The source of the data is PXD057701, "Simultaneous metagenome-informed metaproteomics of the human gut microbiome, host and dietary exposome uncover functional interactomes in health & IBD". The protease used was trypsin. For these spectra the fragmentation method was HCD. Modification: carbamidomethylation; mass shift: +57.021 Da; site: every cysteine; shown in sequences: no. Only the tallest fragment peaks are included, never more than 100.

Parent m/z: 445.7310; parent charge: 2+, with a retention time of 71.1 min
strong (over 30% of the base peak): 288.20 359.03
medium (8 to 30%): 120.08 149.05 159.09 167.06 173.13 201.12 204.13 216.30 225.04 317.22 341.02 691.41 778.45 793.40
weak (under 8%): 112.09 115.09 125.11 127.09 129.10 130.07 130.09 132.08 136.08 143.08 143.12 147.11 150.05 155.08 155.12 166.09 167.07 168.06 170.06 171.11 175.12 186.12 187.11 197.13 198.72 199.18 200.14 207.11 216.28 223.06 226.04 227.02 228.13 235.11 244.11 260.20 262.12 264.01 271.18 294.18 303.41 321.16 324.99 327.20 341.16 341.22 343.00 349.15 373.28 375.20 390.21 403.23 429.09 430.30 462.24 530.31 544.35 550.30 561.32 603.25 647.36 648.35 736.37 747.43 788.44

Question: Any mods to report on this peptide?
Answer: Negative.

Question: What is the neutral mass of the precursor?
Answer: The value is 889.447 Da, the product of (m/z − 1.00728) and 2.

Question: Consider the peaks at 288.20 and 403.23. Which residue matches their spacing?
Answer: The residue matching the gap of 115.03 is aspartate (D), residue mass 115.03.

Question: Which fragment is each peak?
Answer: y1 +R = 175.12; y2 +I = 288.20; y3 +D = 403.23; y4 +F = 550.30; y5 +W = 736.37; y6 +G = 793.40; b2 +PG = 155.08; b3 +W = 341.16; b5 +FD = 603.25; y2-NH3 = 271.18; a2 = 127.09; R-NH3 immonium = 112.09; F immonium = 120.08; W immonium = 159.09

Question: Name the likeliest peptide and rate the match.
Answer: PGWFDIR [0.99]

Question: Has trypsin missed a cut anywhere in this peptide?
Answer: No missed sites.

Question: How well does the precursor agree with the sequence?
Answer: The m/z should be 445.7296 in theory, so the error is +3.2 ppm.

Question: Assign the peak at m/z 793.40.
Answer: The annotation at m/z 793.40 is y6, which stands for the last 6 residues (GWFDIR), charge 1+.

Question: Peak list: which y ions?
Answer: y1, y2, y3, y4, y5 and y6.